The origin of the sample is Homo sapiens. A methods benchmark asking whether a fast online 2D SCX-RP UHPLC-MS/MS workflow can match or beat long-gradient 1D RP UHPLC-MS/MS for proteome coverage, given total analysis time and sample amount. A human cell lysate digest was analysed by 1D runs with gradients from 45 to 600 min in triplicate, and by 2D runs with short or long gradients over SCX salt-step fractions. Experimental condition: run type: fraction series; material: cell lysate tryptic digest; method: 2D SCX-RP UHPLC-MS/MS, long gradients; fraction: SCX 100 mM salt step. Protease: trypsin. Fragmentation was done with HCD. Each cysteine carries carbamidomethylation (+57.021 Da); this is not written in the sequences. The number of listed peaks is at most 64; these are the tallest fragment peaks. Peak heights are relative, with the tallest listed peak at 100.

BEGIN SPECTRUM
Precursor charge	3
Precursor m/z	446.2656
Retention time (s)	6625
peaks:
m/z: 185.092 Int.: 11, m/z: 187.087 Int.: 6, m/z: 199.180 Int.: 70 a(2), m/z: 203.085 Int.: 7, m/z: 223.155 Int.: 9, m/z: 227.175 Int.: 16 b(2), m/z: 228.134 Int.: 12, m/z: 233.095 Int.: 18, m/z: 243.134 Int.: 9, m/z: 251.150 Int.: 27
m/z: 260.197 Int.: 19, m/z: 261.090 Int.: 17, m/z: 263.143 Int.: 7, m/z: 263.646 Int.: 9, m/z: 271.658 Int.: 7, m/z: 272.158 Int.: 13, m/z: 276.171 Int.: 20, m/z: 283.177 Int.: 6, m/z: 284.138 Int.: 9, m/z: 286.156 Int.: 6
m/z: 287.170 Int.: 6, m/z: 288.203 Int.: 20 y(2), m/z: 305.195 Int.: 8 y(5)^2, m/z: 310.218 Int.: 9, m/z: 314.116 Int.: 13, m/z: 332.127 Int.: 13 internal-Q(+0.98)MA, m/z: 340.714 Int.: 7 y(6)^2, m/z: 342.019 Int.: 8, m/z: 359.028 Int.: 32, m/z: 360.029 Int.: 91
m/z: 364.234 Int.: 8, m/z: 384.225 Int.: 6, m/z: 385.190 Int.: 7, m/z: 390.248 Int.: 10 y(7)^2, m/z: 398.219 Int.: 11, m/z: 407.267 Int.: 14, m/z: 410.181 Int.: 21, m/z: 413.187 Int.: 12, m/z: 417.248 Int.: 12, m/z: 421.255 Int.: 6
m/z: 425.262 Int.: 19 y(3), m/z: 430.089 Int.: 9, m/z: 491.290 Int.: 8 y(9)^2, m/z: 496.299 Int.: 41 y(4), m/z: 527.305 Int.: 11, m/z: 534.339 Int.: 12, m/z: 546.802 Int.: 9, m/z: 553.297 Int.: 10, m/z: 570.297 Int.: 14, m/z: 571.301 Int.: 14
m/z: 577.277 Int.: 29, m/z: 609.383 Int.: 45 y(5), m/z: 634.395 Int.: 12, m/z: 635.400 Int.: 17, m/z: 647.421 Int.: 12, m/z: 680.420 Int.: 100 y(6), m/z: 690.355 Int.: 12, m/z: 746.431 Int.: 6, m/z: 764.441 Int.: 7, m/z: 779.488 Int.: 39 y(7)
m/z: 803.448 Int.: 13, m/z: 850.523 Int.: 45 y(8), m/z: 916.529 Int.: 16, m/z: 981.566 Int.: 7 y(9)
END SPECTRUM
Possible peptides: {"LIQ(+0.98)MAVALAHIR": "very likely", "LIQMAVALAHIR at M+1": "long shot"}
Either deamidation, or the instrument picked a heavier isotope.
Chemical formula: C60H105N17O15S
Calculated mass: 1335.7697 Da
Error: +4.0 ppm
Source protein: 2',5'-phosphodiesterase 12 (PDE12, Q6L8Q7)
Measured neutral mass: 1335.775 Da